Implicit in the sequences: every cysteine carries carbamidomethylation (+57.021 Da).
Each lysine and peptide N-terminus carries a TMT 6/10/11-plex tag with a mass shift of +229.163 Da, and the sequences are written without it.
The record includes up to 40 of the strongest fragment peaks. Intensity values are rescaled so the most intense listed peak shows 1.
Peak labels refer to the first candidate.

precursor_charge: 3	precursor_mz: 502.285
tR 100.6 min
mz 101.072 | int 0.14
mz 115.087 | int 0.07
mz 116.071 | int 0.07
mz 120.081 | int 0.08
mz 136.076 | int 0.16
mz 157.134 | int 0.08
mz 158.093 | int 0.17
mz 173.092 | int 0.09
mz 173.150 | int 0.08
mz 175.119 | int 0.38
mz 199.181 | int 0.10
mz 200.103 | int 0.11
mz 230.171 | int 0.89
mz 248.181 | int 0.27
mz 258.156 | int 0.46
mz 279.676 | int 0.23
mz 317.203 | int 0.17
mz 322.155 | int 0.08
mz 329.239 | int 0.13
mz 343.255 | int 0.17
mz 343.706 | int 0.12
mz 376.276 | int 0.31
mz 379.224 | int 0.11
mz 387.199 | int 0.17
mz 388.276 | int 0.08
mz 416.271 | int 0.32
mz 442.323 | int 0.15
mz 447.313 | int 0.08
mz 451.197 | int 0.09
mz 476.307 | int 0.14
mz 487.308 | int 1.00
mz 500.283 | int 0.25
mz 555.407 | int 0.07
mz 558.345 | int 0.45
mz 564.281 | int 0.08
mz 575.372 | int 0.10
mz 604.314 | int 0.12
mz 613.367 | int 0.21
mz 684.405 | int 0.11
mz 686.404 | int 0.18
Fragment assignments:
175.119 → y1 +R
322.155 → y2 +M[Oxidation]
451.197 → y3 +E
564.281 → y4 +I
317.203 → b1 +S
416.271 → b2 +V
487.308 → b3 +A
558.345 → b4 +A
686.404 → b5 +Q
158.093 → y1-17
258.156 → y2-64
387.199 → y3-64
500.283 → y4-64
613.367 → y5-64
684.405 → y6-64
388.276 → a2
101.072 → Imm-Q
230.171 → whole tag
Candidates: {"SVAAQAALIEM[Oxidation]R": "99%"}
Monoisotopic mass: 1503.8282 Da
Bonds covered: 9 of 11
Taxon: Emiliania huxleyi

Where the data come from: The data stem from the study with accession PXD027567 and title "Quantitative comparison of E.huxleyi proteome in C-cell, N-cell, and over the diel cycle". Organism(s): Emiliania huxleyi. Cells sonicated in SDS buffer, FASP/on-filter tryptic digest, TMT labelling, C18 desalting; nanoLC (EASY-nLC 1000, C18, 4 h gradient) on Q Exactive HF. The sample was digested using trypsin. The spectra come from Q Exactive HF, and fragmentation was by HCD.